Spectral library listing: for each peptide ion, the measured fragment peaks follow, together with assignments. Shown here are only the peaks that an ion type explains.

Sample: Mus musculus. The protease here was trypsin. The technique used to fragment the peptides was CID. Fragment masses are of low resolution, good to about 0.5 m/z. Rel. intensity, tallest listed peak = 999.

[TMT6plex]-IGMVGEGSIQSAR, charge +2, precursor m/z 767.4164
* 315.25   312 (a1)
* 343.29   669 (b1)
* 400.23   341 (b2)
* 503.28   335 (a3)
* 531.36   864 (b3)
* 532.24   296 (b3 isotope)
* 630.31   863 (b4)
* 687.59   842 (b5)
* 718.25   999 (y7)
* 816.29   909 (b6)
* 887.27   287 (y9-NH3)
* 904.25   932 (y9)
* 1003.30   324 (y10)
* 1191.40   532 (y12)
Confidence: high, 99%